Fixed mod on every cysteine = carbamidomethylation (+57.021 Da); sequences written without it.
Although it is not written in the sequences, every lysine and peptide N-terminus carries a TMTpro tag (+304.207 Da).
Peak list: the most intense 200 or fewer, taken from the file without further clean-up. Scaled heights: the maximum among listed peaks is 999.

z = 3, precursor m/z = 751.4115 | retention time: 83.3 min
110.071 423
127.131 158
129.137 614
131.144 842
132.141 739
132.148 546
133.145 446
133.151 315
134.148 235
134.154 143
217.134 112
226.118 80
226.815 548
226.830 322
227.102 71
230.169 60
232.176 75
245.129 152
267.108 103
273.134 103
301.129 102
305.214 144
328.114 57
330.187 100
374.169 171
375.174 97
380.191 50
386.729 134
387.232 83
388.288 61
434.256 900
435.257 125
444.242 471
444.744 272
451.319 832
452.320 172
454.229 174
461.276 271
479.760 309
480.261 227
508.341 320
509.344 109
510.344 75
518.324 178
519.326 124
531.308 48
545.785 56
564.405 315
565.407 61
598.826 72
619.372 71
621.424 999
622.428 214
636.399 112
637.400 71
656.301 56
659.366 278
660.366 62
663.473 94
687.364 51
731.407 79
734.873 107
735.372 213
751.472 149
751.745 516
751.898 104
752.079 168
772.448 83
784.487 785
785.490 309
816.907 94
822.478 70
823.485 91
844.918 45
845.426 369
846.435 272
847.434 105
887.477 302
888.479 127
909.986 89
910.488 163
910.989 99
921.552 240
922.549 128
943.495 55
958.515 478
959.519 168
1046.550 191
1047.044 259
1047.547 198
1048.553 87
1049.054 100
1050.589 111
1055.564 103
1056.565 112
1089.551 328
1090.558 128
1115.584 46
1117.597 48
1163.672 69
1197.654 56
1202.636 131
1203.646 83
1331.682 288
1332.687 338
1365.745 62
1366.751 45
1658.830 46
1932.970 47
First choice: EPQLDAMLEHYGIK
Match probability: 99%
Molecular formula: C89[13C]14H164N20[15N]4O29S; Precursor mass error: -1.8 ppm; Explained intensity: 63%; Bond coverage: 13 of 13; Neutral mass: 2251.213 Da; Order not fixed by the main ion series: none
Annotation:
| m/z | ion |
|---|---|
| 621.424 | y3 |
| 434.256 | b1 |
| 131.144 | reporter |
| 451.319 | y1 |
| 784.487 | y4 |
| 132.141 | reporter |
| 129.137 | reporter |
| 132.148 | reporter |
| 958.515 | b6 |
| 133.145 | reporter |
| 110.071 | immonium H |
| 1332.687 | b9 13C |
| 1089.551 | b7 |
| 133.151 | reporter |
| 564.405 | y2 |
| 785.490 | y4 13C |
| 887.477 | b5 |
| 1331.682 | b9 |
| 659.366 | b3 |
| 461.276 | y5^2+ |
| 921.552 | y5 |
| 134.148 | reporter |
| 622.428 | y3 13C |
| 454.229 | int. PQLD |
| 452.320 | y1 13C |
| 959.519 | b6 13C |
| 910.488 | y13^2+ 13C |
| 127.131 | reporter |
| 305.214 | intact tag |
| 134.154 | reporter |
| 1202.636 | b8 |
| 922.549 | y5 13C |
| 1090.558 | b7 13C |
| 888.479 | b5 13C |
| 435.257 | b1 13C |
| 1050.589 | y6 |
| 734.873 | b10^2+ |
| 273.134 | int. HY-CO |
| 267.108 | int. EH |
| 301.129 | int. HY |
| 910.989 | y13^2+ 13C2 |
| 909.986 | y13^2+ |
| 1203.646 | b8 13C |
| 772.448 | b4 |
| 226.118 | int. PQ |
| 1163.672 | y7 |
| 660.366 | b3 13C |
| 1365.745 | y9 |
| 565.407 | y2 13C |
| 656.301 | int. PQLDAM |
| 380.191 | int. LEH |
| 531.308 | b2 |
| 844.918 | b12^2+ |
| 1366.751 | y9 13C |
Probably co-isolated: VNPDDPLPFEWQGK (3+, m/z 750.74): y2 508.341, b2 518.324, y3 636.399, y4 822.478, b5 845.426, b7 1055.564

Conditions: The sample was digested using trypsin. For these measurements the instrument was Orbitrap Fusion Lumos.